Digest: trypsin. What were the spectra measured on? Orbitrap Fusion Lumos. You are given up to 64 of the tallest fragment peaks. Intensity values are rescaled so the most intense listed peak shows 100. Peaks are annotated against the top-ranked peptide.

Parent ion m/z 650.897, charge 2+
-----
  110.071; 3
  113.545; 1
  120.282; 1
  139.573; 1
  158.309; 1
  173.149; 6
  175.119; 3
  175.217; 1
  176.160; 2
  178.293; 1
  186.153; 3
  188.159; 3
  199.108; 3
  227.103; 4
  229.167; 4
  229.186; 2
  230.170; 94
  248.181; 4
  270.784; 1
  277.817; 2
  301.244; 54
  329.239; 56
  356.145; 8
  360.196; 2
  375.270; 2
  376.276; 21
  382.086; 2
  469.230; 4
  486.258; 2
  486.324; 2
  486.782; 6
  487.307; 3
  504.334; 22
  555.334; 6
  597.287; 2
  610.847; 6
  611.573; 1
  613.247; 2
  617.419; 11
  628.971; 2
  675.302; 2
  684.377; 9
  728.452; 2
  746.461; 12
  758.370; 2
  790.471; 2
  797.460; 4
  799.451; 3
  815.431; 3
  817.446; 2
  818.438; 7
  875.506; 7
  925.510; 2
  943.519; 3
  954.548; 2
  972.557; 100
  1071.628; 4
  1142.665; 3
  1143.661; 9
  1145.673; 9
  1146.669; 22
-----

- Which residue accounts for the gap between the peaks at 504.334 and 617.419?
  The gap amounts to 113.085; the matching residue is leucine or isoleucine (L/I) at residue mass 113.084.

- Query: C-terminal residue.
  Lysine, symbol K.

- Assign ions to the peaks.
  199.11 PE-28 internal; 227.10 PE internal; 230.17 tag ion; 301.24 a1; 329.24 b1; 356.15 PEE internal; 376.28 y1; 469.23 PEEI internal; 486.32 y2-18; 486.78 y6^2; 487.31 y2-17; 504.33 y2; 555.33 b3; 597.29 PEEIQ internal; 617.42 y3; 684.38 b4; 728.45 y4-18; 746.46 y4; 797.46 b5; 875.51 y5; 954.55 y6-18; 972.56 y6

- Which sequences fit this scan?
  {"(+229.16)-VPEEIQK(+229.16)": "confident"}